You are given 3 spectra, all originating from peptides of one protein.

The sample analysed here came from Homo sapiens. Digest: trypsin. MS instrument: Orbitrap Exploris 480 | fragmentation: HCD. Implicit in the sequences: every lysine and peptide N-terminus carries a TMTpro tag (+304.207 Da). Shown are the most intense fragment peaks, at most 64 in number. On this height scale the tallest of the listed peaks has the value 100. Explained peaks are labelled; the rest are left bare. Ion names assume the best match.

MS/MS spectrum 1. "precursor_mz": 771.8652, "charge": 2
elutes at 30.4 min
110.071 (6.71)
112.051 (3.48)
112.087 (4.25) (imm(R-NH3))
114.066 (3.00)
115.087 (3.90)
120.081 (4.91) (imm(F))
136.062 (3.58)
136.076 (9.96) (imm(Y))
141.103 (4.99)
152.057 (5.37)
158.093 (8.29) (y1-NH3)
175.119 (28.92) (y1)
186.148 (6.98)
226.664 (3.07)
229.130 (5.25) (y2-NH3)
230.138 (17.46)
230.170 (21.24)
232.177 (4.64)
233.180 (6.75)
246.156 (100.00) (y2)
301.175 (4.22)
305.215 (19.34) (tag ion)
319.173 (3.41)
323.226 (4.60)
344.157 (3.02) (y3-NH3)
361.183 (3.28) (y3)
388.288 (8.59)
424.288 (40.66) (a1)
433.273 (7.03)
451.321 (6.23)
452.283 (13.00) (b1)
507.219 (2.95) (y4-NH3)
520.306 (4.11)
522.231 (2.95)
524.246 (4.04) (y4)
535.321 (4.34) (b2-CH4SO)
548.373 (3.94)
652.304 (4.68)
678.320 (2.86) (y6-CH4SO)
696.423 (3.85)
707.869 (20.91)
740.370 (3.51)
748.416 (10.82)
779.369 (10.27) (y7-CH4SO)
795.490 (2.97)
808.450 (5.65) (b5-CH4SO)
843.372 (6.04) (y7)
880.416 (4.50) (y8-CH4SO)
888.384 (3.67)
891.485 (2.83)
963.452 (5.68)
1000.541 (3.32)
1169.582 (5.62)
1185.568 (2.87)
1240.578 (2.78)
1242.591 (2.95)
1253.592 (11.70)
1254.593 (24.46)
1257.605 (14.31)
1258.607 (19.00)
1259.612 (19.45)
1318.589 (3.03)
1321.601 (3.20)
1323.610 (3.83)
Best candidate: FM(ox)TTAM(ox)YDAR
Reliability: 99%
Not ruled out: -

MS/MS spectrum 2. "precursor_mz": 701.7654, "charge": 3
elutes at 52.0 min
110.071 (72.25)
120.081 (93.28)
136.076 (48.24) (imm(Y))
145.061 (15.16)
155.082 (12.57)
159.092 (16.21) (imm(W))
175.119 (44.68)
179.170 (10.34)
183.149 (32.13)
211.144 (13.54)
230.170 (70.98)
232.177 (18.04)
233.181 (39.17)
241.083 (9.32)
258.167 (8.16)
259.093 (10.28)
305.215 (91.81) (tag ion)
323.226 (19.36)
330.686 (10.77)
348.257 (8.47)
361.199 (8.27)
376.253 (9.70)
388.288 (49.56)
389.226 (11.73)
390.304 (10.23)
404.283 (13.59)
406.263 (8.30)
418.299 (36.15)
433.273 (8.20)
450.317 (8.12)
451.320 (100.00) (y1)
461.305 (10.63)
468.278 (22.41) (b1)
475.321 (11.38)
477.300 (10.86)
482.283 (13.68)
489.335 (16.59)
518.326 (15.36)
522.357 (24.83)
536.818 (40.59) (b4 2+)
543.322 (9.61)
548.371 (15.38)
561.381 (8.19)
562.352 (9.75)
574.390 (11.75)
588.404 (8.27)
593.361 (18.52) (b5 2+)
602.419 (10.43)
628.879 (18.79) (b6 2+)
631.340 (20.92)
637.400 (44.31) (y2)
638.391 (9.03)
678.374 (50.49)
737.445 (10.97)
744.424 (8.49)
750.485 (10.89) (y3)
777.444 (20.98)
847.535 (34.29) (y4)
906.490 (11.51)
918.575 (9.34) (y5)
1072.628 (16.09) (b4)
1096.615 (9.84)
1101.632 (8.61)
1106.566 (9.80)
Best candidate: YKGDLAPLWK
Reliability: 99%
Not ruled out: -

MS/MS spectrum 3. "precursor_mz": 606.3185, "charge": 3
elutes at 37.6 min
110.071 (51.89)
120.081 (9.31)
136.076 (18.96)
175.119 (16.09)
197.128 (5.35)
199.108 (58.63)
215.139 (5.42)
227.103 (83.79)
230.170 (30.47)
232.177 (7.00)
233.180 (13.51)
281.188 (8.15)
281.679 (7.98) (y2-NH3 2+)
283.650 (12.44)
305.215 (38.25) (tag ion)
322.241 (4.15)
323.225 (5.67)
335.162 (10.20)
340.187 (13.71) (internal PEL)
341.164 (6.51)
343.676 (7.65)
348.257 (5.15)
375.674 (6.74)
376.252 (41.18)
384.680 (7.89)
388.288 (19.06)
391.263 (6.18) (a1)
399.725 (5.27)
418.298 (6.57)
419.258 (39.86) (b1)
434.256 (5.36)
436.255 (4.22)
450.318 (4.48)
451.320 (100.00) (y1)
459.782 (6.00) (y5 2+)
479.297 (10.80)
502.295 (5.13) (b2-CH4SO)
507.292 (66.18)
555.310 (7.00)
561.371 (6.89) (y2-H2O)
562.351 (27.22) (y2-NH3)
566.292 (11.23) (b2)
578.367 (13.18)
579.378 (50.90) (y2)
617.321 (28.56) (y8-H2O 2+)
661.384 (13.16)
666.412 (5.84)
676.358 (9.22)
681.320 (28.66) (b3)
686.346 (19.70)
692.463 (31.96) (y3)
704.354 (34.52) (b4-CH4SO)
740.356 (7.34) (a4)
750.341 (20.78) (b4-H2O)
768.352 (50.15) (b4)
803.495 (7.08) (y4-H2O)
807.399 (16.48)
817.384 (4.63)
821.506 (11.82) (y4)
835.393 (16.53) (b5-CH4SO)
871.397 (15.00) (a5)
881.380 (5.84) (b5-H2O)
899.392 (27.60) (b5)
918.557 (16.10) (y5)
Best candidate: NM(ox)DSMPELQK
Reliability: 99%
Not ruled out: -

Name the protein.
Regulator of nonsense transcripts 1 (UPF1, Q92900).

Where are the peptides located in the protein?
YKGDLAPLWK (377-386), NMDSMPELQK (578-587), FMTTAMYDAR (940-949).

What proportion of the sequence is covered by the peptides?
They cover 3% of the protein, 30 of its 1129 residues.